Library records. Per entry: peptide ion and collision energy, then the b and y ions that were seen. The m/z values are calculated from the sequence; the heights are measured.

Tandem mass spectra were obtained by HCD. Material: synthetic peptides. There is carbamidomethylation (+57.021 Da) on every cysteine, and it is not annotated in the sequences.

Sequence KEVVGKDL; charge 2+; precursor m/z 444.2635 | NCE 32
(132.102, 57) <y_1>
(247.129, 47) <y_2>
(258.145, 27) <b_2>
(357.213, 27) <b_3>
(375.224, 20) <y_3>
(378.716, 23) <b_7²⁺>
(432.245, 100) <y_4>
(456.282, 23) <b_4>
(513.303, 27) <b_5>
(531.314, 60) <y_5>
(630.382, 57) <y_6>
(641.398, 17) <b_6>
(759.425, 40) <y_7>

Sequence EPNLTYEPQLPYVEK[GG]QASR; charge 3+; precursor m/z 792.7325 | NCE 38
(175.119, 10) <y_1>
(227.103, 2) <b_2>
(262.151, 5) <y_2>
(333.188, 7) <y_3>
(341.146, 3) <b_3>
(454.230, 4) <b_4>
(461.247, 11) <y_4>
(555.277, 4) <b_5>
(596.309, 8) <y_9²⁺>
(703.385, 20) <y_5>
(718.341, 7) <b_6>
(765.407, 2) <y_12²⁺>
(832.427, 27) <y_6>
(847.383, 13) <b_7>
(931.496, 31) <y_7>
(1018.526, 1) <y_16²⁺>
(1072.495, 3) <b_9>
(1094.559, 21) <y_8>
(1191.612, 100) <y_9>
(1304.696, 12) <y_10>
(1529.807, 5) <y_12>

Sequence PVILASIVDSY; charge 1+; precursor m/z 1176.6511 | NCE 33
(182.081, 2) <y_1>
(197.128, 59) <b_2>
(269.113, 4) <y_2>
(310.213, 100) <b_3>
(423.297, 63) <b_4>
(494.334, 56) <b_5>
(581.366, 55) <b_6>
(694.450, 7) <b_7>
(793.518, 6) <b_8>
(908.545, 4) <b_9>

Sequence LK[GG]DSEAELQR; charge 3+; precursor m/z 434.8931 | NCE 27
(175.119, 22) <y_1>
(208.634, 6) <y_3²⁺>
(279.648, 1) <b_4²⁺>
(303.178, 42) <y_2>
(308.674, 3) <y_5²⁺>
(344.169, 5) <b_5²⁺>
(356.229, 5) <b_2>
(416.262, 100) <y_3>
(471.256, 7) <b_3>
(545.304, 80) <y_4>
(558.288, 10) <b_4>
(595.294, 3) <y_9²⁺>
(616.341, 49) <y_5>
(687.331, 41) <b_5>
(745.384, 2) <y_6>
(758.368, 26) <b_6>
(887.411, 12) <b_7>
(947.443, 1) <y_8>